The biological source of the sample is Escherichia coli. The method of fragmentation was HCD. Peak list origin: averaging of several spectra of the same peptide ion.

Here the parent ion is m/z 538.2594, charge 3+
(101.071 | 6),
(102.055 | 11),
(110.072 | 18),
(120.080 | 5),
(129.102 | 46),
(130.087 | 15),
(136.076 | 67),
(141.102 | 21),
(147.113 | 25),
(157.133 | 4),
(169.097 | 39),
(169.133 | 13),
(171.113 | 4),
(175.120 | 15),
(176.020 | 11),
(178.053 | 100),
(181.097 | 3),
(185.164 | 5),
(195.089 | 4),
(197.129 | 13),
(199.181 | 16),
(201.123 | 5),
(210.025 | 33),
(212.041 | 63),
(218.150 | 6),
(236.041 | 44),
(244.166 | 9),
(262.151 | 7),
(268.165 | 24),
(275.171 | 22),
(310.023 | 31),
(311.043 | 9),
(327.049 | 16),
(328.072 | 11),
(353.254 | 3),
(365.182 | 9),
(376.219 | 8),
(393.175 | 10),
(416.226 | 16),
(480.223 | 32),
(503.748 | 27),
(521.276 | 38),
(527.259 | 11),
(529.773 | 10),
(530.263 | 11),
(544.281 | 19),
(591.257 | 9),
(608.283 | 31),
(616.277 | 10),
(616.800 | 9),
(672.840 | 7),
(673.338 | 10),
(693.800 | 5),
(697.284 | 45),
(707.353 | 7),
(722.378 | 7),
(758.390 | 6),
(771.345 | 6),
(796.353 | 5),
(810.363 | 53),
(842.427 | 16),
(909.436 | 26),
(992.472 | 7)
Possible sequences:
* LLKDENEYQAM(+15.99)SR | 0.99
Monoisotopic mass: 1611.7563 Da
Cleavages seen: 6 of 12
Protein match: UDP-N-acetylglucosamine 2-epimerase (wecB, P27828)
Position in protein: 339-351
Protein's organism: Escherichia coli
Stretches of unproven order: K3-E7, A10-M11
Assignments: Imm-Q 101.071, Imm-E 102.055, Imm-Y 136.076, b3-H2O++ 169.133, y1 175.120, a2 199.181, y2 262.151, y4-CH4SO 416.226, y4 480.223, y5-CH4SO 544.281, y5-NH3 591.257, y5 608.283, y11++ 693.800, y6-CH4SO 707.353, y6 771.345, b7 842.427